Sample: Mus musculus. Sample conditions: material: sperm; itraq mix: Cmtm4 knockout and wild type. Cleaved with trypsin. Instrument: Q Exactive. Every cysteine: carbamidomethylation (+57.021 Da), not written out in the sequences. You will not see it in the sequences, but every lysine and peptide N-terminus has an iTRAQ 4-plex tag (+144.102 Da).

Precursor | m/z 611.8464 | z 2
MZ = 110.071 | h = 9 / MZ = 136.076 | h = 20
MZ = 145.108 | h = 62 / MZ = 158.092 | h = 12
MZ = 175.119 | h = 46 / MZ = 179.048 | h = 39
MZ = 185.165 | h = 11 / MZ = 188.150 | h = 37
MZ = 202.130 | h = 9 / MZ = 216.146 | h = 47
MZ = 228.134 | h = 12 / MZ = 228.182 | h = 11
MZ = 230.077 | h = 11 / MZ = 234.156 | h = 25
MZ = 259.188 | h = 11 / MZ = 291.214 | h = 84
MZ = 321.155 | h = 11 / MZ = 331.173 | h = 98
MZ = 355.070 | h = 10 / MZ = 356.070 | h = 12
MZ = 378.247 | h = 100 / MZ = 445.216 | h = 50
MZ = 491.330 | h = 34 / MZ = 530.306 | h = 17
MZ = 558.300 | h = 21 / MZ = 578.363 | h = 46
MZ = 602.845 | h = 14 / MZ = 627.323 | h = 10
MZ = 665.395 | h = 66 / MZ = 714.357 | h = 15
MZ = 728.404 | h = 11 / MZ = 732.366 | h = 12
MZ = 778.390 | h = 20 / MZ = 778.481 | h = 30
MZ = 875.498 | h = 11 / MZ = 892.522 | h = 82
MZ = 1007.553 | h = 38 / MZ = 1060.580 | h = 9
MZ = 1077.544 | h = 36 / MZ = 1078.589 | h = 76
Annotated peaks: 291.214 -> y1 | 378.247 -> y2 | 491.330 -> y3 | 578.363 -> y4 | 665.395 -> y5 | 778.481 -> y6 | 892.522 -> y7 | 1007.553 -> y8 | 216.146 -> b1 | 331.173 -> b2 | 445.216 -> b3 | 558.300 -> b4 | 732.366 -> b6 | 875.498 -> y7-NH3 | 627.323 -> b5-H2O | 714.357 -> b6-H2O | 188.150 -> a1 | 530.306 -> a4 | 602.845 -> prec-H2O++ | 228.134 -> int. NL | 230.077 -> int. N(deam)N | 145.108 -> cleaved tag
Plausible peptides: {"AN(deam)NLSSLSK": "99%"}
Mods: deamidation on N2; Formula: C46[13C]6H91N13[15N]2O18; Monoisotopic mass: 1221.6809 Da; Explained intensity: 70%; Backbone bonds with an ion: 8 of 8; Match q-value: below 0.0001; From protein: Vesicle-trafficking protein SEC22b (Sec22b, O08547); Protein positions: 170-178; Precursor neutral mass: 1221.678 Da; Stretches of unproven order: none